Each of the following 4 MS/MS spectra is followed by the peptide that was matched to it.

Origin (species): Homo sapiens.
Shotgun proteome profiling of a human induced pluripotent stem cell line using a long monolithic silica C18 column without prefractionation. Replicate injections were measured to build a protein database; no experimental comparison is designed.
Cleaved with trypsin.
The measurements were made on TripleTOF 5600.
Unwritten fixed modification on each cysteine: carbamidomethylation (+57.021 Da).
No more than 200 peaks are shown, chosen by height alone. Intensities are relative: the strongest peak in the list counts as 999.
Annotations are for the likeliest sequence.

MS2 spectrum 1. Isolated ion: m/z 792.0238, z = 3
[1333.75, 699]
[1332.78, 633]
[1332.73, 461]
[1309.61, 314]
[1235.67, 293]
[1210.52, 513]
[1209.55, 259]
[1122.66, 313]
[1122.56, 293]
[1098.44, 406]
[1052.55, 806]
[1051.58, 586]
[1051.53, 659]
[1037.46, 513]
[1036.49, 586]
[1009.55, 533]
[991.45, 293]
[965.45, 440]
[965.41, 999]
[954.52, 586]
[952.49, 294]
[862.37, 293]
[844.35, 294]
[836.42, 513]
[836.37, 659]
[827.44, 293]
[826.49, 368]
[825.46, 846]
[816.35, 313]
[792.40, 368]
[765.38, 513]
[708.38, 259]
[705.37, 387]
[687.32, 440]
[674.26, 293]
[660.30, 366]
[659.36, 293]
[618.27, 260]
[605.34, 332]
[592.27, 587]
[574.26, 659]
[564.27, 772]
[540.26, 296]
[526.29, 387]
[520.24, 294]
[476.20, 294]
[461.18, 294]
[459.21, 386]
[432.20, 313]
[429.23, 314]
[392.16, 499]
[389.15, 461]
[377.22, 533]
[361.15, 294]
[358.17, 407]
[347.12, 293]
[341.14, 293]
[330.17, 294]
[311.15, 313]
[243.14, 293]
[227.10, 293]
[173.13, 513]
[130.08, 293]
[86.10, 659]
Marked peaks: y3 (377.22), y5 (605.34), y8 (965.45), y9 (1036.49), b3 (330.17), b5 (592.27), a2 (173.13)
Possible sequences:
#1 SIEDFISCLDSAAEACDIMVK 0.90
Formula: C99H160N24O37S3
Bond coverage: 6 of 20
Protein match: E3 UFM1-protein ligase 1 (UFL1, O94874)
Order taken from the database: S1-E3, D4-F5, I6-A12, E14-C16, D17-I18, M19-K21

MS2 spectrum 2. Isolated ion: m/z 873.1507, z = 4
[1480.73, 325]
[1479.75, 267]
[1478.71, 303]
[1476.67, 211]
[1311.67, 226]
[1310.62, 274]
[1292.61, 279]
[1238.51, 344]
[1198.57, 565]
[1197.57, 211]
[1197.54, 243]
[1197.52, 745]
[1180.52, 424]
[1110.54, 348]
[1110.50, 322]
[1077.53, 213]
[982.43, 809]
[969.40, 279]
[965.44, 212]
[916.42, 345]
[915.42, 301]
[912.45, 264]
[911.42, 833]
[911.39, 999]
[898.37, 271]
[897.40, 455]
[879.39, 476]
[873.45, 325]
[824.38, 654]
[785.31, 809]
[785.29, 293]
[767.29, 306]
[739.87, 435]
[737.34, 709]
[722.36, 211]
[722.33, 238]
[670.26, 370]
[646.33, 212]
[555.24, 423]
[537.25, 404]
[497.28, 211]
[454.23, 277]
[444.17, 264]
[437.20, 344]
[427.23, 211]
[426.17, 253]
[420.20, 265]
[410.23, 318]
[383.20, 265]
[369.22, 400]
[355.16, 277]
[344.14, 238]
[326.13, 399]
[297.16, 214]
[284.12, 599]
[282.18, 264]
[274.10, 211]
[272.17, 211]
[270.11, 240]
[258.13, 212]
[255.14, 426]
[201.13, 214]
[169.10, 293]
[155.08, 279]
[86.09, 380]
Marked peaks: y2 (272.17), y6 (737.34), y7 (824.38), y8 (911.39), y9 (982.43), y10 (1110.50), y11 (1197.54), y12 (1310.62), y14 (1478.71), y14^2 (739.87), b3 (274.10), b10 (915.42), y2-17 (255.14), y12-18 (1292.61), b5-18 (444.17), b10-18 (897.40), b13-18 (1180.52), internal PAL (282.18), internal PAD (284.12), internal AGAP (297.16), internal PGEA (355.16), internal PADGL (454.23), internal PGEAAE (555.24), b10 isotope (916.42)
Possible sequences:
#1 SEGSTPADGLPGEAAEDDLAGAPALSQASSGTCFPR 0.90
Formula: C144H225N41O58S
Bond coverage: 11 of 35
Protein match: SURP and G-patch domain-containing protein 2 (SUGP2, Q8IX01)
Order taken from the database: S1-G3, S4-L10, P11-A22, P23-A24, G31-F34, P35-R36

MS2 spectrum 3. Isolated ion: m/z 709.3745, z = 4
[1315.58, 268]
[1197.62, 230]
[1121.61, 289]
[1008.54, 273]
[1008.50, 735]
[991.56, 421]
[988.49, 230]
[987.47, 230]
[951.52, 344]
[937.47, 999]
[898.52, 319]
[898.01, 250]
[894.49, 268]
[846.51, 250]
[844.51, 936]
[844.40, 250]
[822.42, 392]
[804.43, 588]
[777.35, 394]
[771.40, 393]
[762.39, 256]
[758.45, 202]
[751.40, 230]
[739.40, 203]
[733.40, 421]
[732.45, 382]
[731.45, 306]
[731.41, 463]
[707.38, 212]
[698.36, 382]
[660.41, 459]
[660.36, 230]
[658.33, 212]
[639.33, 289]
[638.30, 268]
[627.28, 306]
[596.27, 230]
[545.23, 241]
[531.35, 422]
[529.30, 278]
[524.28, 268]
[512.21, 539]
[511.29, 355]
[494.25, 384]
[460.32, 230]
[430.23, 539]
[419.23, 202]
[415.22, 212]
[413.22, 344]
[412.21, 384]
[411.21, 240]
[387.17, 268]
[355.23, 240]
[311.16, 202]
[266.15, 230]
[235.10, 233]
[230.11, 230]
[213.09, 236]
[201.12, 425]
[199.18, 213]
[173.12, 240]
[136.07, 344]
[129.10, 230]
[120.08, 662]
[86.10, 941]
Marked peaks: y4 (460.32), y5 (531.35), y6 (660.41), y8 (844.51), y13^2 (660.36), y18^2 (898.01), b2 (201.12), b4 (430.23), b5 (529.30), b4-18 (412.21), b5-18 (511.29), internal PPA (266.15), imm L/I (86.10), imm F (120.08)
Possible sequences:
#1 TVTQVPSDPDPPAPLAEGAFLAEASLLK 0.90
Formula: C128H204N30O42
Bond coverage: 9 of 27
Protein match: Zinc finger protein 687 (ZNF687, Q8N1G0)
Order taken from the database: T1-V2, T3-Q4, P6-D10, P11-L15, A16-F20, L21-A22, S25-K28

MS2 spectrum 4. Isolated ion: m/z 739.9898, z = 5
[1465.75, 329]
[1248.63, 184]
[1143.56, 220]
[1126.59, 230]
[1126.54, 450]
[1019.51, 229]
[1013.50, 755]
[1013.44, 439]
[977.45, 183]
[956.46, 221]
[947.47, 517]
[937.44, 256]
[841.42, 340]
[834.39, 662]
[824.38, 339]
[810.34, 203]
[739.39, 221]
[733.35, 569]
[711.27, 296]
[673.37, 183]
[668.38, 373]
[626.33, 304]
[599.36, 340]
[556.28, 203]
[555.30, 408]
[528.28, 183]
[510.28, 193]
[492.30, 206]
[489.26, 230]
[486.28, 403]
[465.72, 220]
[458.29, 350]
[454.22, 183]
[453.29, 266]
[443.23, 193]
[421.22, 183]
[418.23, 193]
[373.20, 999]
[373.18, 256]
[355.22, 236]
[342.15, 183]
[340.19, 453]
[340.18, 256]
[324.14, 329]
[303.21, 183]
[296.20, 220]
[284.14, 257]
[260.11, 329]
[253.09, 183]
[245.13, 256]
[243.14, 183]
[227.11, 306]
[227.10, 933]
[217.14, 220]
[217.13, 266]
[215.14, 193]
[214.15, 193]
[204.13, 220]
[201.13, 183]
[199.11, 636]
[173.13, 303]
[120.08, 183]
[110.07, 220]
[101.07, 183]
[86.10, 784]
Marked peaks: y3 (303.21), y4 (418.23), y5 (489.26), y6 (626.33), y8 (841.42), y8^2 (421.22), y9 (956.46), y11 (1126.54), y14 (1465.75), y14^2 (733.35), b2 (245.13), b3 (373.20), b4 (486.28), b5 (599.36), y8-17 (824.38), b6-18 (668.38), a2 (217.14), internal LPE (340.19), internal LGDS (373.18), imm L/I (86.10), imm Q (101.07), imm H (110.07)
Possible sequences:
#1 IMQLISIAPENLQHDIITSLPEILGDSQHADVGK 0.90
Formula: C162H267N43O53S
Bond coverage: 12 of 33
Protein match: Fanconi anemia group D2 protein (FANCD2, Q9BXW9)
Order taken from the database: I1-M2, S6-L20, P21-I23, L24-G25, S27-Q28, V32-K34